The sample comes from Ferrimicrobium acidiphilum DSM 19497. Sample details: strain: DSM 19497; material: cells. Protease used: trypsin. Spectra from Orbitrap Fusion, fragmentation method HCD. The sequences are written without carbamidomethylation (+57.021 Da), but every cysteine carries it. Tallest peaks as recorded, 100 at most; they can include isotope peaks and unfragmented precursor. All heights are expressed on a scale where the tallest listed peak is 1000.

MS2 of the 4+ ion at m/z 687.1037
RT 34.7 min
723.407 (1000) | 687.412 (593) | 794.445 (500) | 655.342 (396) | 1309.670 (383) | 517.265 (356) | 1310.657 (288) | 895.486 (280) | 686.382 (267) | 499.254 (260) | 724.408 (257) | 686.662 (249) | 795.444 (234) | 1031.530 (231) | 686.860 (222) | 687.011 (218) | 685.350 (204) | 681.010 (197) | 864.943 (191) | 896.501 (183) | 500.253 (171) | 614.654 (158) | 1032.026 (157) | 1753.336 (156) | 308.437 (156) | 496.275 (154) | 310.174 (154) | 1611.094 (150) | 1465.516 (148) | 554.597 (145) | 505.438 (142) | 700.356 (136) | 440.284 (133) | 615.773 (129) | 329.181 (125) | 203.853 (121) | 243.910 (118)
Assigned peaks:
| m/z | ion |
|---|---|
| 310.174 | y2 |
| 496.275 | y4 |
| 723.407 | y7 |
| 794.445 | y8 |
| 895.486 | y9 |
| 1309.670 | y13 |
| 655.342 | y13 2+ |
| 517.265 | b5 |
| 685.350 | b7 |
| 499.254 | b5-H2O |
| 329.181 | internal LSQ |
| 500.253 | b5-H2O iso1 |
| 724.408 | y7 iso1 |
| 795.444 | y8 iso1 |
Peptide call: TSLSQPAPSPTAANLPDTTTAGAVSVYK
Confidence: 0.90
Next best: none
Mods: none
Calculated mass: 2744.3869 Da
Share of listed intensity explained: 50%
Backbone bonds with an ion: 8 of 27
Source protein: Periplasmic oligopeptide-binding protein (oppA, A0A0D8FXN5)
Position in protein: 215-242
Organism: Ferrimicrobium acidiphilum